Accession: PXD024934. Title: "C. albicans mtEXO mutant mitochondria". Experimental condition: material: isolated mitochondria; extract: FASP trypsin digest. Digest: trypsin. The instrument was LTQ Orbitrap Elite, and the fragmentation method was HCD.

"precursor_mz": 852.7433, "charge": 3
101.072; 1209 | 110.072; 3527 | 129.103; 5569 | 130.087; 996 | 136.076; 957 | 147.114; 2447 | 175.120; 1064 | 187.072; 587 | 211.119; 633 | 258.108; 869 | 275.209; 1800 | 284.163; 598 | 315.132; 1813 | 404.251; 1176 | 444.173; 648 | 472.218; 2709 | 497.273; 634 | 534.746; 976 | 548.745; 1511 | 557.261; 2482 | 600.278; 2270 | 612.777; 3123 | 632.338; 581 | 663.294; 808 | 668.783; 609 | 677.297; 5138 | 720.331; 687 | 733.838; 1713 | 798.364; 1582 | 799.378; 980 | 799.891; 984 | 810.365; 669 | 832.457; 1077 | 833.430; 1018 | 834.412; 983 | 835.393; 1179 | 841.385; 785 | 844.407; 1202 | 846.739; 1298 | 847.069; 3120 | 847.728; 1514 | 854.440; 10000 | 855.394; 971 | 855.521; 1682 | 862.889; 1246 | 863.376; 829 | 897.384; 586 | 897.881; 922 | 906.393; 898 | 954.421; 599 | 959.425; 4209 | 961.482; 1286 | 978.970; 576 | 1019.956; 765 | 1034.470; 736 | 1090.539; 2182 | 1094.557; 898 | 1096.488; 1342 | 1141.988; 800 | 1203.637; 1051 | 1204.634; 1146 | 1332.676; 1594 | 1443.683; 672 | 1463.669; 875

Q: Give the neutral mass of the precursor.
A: 2555.208 Da; that is (m/z − 1.00728) times 3.

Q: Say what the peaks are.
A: 147.114 = y1, 275.209 = y2, 404.251 = y3, 632.338 = y5, 832.457 = y7, 1090.539 = y9, 1203.637 = y10, 1332.676 = y11, 978.970 = y16^2, 472.218 = b4, 600.278 = b5, 844.407 = b7, 959.425 = b8, 1096.488 = b9, 548.745 = b9^2, 612.777 = b10^2, 677.297 = b11^2, 733.838 = b12^2, 798.364 = b13^2, 862.889 = b14^2, 906.393 = b15^2, 1019.956 = b17^2, 129.103 = y1-18, 130.087 = y1-17, 1443.683 = y12-17, 211.119 = b2-17, 668.783 = b11-17^2, 897.384 = b15-18^2, 897.881 = b15-17^2, 954.421 = b16-17^2, 846.739 = p-18^3, 847.069 = p-17^3, 258.108 = int. QE, 101.072 = imm Q, 110.072 = imm H, 1204.634 = y10 M+1

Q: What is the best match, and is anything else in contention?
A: AREDQPFDHQEIEESLNNEKK
Estimated confidence: secure
Not ruled out: none in contention

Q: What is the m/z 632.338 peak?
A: The ion at m/z 632.338 is y5, corresponding to the last 5 residues (NNEKK), charge 1+.

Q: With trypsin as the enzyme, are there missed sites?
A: The number of missed sites is 2: after R2 and K20.

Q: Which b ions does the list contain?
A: b4, b5, b7, b8, b9, b10, b11, b12, b13, b14, b15 and b17.